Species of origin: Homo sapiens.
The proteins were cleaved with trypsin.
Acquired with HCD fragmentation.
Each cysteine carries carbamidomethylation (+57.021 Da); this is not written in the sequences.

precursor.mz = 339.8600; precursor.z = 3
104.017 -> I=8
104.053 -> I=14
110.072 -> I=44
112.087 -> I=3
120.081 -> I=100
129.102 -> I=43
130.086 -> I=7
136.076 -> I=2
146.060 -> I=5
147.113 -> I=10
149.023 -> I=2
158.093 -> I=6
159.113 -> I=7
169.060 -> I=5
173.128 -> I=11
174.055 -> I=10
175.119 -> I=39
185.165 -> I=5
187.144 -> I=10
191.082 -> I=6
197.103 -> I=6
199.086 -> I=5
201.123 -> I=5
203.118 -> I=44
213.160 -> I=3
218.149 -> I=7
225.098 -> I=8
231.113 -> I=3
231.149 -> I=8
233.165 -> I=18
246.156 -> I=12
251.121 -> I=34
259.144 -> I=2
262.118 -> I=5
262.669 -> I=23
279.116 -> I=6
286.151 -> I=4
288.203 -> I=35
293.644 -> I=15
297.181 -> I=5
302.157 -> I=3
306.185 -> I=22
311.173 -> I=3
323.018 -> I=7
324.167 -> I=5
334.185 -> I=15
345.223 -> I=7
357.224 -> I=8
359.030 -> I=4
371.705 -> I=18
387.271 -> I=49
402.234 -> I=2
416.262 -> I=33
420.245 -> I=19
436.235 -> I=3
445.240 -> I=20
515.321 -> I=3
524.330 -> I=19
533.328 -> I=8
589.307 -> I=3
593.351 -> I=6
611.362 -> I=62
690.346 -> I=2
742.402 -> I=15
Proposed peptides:
  KFMSHVIR | 99%
Modified residues: none
Molecular formula: C46H76N14O10S
From protein: Leucine-rich repeat-containing protein 37B (LRRC37B, Q96QE4)
Protein's organism: Homo sapiens
Neutral mass: 1016.558 Da
Labelled peaks:
104.053 → Imm-M
110.072 → Imm-H
112.087 → Imm-R-NH3
120.081 → Imm-F
158.093 → y(1)-NH3
175.119 → y(1)
185.165 → internal VI-CO
197.103 → internal SH-CO
213.160 → internal VI
225.098 → internal SH
251.121 → internal FM-CO
259.144 → b(2)-NH3
262.669 → y(4) 2+
279.116 → internal FM
288.203 → y(2)
297.181 → y(5)-H2O 2+
306.185 → y(5) 2+
324.167 → internal SHV
334.185 → parent-NH3 3+
371.705 → y(6) 2+
387.271 → y(3)
436.235 → y(7)-H2O 2+
445.240 → y(7) 2+
524.330 → y(4)
593.351 → y(5)-H2O
611.362 → y(5)
742.402 → y(6)